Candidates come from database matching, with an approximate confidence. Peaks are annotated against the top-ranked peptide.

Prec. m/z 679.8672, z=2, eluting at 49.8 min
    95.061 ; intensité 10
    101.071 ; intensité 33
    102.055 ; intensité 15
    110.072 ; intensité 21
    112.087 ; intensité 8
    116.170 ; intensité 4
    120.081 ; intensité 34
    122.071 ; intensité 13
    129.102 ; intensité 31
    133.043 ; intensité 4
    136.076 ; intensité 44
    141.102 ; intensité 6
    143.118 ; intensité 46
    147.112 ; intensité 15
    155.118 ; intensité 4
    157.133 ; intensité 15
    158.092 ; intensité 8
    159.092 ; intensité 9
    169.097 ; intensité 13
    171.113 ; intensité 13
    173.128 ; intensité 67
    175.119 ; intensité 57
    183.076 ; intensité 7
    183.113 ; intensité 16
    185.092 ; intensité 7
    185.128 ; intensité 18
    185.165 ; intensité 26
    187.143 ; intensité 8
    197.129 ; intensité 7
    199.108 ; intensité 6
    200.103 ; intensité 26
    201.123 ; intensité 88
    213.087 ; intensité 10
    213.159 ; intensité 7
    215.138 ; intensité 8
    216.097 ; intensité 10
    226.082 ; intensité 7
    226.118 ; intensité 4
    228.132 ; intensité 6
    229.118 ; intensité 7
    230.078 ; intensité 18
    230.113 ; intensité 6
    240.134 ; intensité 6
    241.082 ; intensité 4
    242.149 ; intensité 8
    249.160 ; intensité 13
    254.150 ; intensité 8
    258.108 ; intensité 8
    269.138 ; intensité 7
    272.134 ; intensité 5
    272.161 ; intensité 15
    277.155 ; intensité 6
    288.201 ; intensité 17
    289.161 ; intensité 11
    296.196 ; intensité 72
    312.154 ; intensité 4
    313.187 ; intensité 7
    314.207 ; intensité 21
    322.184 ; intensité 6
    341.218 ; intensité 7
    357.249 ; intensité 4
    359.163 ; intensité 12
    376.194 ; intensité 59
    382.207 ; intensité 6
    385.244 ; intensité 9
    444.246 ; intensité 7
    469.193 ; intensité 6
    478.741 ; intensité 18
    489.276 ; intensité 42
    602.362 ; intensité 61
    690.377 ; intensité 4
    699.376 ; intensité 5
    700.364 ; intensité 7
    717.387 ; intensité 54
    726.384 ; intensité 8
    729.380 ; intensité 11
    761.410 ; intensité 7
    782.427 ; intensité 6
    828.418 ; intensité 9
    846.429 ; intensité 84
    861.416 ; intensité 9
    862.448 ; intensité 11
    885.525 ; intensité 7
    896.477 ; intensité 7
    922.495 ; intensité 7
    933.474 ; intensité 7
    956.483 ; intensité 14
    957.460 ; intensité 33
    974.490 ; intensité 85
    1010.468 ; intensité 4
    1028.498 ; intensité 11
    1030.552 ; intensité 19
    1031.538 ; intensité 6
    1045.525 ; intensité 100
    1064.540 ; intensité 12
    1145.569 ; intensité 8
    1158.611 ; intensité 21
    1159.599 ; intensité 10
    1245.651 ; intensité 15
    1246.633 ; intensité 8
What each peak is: y1 175.12 | y2 289.16 | y3 376.19 | y4 489.28 | y5 602.36 | y6 717.39 | y7 846.43 | y8 974.49 | y9 1045.53 | y10 1158.61 | y11 1245.65 | b2 201.12 | b3 314.21 | b4 385.24 | y1-NH3 158.09 | y2-NH3 272.13 | y3-NH3 359.16 | y6-H2O 699.38 | y6-NH3 700.36 | y7-H2O 828.42 | y8-H2O 956.48 | y8-NH3 957.46 | y8-H2O²⁺ 478.74 | y9-NH3 1028.50 | b2-H2O 183.11 | b3-H2O 296.20 | a2 173.13 | a4 357.25 | internal LA-CO 157.13 | internal LA 185.13 | internal AQ 200.10 | internal DL 229.12 | internal QE-CO 230.11 | internal SLA-H2O 254.15 | internal QE 258.11 | internal SLA 272.16 | internal LAQ 313.19 | immonium Q 101.07 | immonium E 102.06 | immonium R-NH3 112.09
Best candidate: LSLAQEDLISNR
Reliability: 0.99
Not ruled out: none
Molecular formula: C57H99N17O21
Theoretical neutral mass: 1357.7201 Da
Matched intensity: 64%
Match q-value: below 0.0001
Organism: Homo sapiens

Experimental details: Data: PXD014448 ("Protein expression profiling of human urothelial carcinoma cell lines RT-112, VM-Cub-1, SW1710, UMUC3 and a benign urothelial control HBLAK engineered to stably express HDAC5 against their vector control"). Origin (species): Homo sapiens. The sample: strain: SW1710; material: cultured cells; genotype: HDAC5 overexpression (lentiviral); health: urothelial carcinoma; medium: DMEM GlutaMAX with 10% fetal calf serum. The protease here was trypsin. The spectra come from Q Exactive, and fragmentation was by HCD.